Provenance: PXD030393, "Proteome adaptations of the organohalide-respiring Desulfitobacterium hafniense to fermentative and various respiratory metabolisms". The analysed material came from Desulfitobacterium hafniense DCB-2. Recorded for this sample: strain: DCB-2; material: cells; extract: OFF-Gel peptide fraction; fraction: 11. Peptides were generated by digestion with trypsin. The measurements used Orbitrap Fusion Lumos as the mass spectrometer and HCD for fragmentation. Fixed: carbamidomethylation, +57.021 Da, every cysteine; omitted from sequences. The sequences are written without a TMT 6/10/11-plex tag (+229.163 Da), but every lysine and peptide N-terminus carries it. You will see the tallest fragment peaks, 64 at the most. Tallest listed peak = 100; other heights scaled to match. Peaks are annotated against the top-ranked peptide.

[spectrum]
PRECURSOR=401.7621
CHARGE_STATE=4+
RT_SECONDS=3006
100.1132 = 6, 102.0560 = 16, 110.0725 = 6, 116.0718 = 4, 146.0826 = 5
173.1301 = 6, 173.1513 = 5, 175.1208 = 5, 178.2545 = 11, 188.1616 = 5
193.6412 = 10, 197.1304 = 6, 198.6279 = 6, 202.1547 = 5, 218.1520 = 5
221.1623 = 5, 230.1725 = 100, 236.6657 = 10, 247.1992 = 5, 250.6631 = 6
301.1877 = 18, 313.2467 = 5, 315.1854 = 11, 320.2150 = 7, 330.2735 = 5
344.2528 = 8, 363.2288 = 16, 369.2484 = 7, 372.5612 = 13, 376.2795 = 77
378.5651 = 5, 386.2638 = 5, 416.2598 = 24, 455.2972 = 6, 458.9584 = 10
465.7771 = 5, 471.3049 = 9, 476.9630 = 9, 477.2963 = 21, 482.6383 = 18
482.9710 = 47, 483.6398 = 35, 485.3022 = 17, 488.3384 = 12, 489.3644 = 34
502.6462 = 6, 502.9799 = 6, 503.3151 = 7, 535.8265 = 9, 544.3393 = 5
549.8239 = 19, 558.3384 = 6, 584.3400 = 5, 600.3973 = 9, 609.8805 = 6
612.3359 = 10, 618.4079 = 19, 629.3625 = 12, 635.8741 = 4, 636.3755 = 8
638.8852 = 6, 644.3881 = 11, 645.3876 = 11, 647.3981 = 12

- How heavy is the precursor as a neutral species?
  A neutral mass of 1603.019 Da follows from (m/z − 1.00728) × 4.

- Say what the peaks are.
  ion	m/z
immonium E	102.0560
b1^2	193.6412
intact tag	230.1725
b2^2	250.6631
b3^2	315.1854
b5^3	372.5612
y1	376.2795
b4-NH3^2	485.3022
y4^2	488.3384
y2	489.3644
b5-NH3^2	549.8239
b5^2	558.3384
y3-H2O	600.3973
y6^2	609.8805
b3-NH3	612.3359
y3	618.4079
b3	629.3625

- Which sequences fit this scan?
  RNEKEIK (confident)

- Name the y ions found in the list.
  y1, y2, y3, y4 and y6.

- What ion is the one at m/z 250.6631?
  m/z 250.6631 = b2^2; the first 2 residues (RN), charge 2+.

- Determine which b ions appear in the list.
  b1, b2, b3 and b5.